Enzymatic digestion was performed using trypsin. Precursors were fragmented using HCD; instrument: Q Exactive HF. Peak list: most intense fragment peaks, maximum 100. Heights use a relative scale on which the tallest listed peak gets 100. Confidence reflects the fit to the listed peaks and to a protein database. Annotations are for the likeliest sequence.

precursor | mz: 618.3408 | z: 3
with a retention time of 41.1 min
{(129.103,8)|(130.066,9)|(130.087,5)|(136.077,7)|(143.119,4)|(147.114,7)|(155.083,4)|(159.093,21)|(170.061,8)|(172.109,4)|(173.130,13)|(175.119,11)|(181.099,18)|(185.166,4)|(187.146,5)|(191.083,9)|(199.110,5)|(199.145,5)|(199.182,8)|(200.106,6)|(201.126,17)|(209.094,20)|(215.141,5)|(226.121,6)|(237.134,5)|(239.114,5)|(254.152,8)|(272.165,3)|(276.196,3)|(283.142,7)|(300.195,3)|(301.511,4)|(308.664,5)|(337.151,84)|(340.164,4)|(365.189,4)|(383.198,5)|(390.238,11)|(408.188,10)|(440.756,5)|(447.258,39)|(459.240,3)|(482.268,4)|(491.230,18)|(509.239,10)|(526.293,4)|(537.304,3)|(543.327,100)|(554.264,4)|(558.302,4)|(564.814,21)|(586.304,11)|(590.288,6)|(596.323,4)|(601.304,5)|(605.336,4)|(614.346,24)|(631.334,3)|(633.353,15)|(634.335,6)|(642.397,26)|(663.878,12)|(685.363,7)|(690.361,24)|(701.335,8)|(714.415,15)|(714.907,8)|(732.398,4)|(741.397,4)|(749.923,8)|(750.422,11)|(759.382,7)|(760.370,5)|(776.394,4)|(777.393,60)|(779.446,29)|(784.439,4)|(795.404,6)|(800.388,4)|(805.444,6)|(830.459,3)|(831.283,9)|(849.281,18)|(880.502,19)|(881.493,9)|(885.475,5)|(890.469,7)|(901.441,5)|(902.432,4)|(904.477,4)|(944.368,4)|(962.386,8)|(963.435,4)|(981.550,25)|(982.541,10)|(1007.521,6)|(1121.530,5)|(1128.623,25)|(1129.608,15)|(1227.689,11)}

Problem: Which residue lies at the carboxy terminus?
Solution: Arginine, symbol R.

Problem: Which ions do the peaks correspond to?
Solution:
y1: 175.119
y5: 543.327
y5++: 272.165
y6: 642.397
y7: 779.446
y8: 880.502
y8++: 440.756
y9: 981.550
y10: 1128.623
y10++: 564.814
y11: 1227.689
y11++: 614.346
y12++: 663.878
y14++: 749.923
y5-NH3: 526.293
y9-H2O++: 482.268
y11-H2O++: 605.336
y15-NH3++: 805.444
b2-H2O: 209.094
b3-H2O: 337.151
b4-H2O: 408.188
b5-H2O: 509.239
a2: 199.110
internal TV-CO: 173.130
internal TL-CO: 187.146
internal VV: 199.145
internal TV: 201.126
internal TL: 215.141
internal PQ: 226.121
internal HV: 237.134
internal TH: 239.114
internal TVV: 300.195
internal TTH: 340.164
internal TVVF: 447.258
y14++ isotope: 750.422

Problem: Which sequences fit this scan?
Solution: EPQATVVFTTHVPTLGR
Probability: 99%